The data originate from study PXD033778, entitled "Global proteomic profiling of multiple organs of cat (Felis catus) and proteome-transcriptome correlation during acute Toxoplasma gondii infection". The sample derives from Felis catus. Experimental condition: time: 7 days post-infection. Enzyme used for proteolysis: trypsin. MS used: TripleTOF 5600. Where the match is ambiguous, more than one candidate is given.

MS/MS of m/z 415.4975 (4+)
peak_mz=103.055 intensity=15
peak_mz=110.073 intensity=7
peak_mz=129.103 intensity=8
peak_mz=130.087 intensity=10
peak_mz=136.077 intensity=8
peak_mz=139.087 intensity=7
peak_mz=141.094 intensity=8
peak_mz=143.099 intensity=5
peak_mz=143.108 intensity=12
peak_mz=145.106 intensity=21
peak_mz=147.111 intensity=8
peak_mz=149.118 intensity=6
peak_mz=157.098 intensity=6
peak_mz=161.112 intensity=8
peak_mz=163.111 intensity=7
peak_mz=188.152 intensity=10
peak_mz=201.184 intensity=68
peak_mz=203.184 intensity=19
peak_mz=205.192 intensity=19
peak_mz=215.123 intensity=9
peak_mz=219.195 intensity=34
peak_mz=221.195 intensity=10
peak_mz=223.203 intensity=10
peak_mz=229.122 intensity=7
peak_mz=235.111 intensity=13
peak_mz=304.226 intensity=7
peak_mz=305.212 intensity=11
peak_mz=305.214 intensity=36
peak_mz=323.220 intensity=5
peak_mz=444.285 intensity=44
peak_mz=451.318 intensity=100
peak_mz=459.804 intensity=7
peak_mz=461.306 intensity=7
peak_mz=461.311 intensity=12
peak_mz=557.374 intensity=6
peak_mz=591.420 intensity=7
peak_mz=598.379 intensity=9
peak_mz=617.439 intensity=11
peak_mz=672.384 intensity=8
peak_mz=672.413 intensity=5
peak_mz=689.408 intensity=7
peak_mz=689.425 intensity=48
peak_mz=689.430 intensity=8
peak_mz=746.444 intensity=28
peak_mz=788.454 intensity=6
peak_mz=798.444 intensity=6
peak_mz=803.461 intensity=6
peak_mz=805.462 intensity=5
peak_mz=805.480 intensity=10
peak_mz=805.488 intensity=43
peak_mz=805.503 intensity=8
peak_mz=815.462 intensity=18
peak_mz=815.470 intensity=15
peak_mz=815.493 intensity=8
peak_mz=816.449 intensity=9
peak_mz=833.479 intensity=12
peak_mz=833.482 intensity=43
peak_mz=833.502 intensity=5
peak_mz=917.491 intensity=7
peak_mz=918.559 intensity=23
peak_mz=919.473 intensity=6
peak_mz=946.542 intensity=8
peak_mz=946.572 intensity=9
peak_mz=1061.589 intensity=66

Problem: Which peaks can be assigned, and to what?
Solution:
y1 +K(itraq8) 451.32
y2 +F 598.38
b1 +(itraq8)-R 461.31
b3 +LD 689.43
b4 +G 746.44
b5 +S 833.48
b6 +L 946.57
b7 +D 1061.59
b2-NH3 557.37
b5-H2O 815.47
b5-NH3 816.45
a5 805.48
whole tag 305.21

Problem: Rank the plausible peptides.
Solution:
#1 (itraq8)-RLDGSLDFK(itraq8) [99%]

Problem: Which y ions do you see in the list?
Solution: y1 and y2.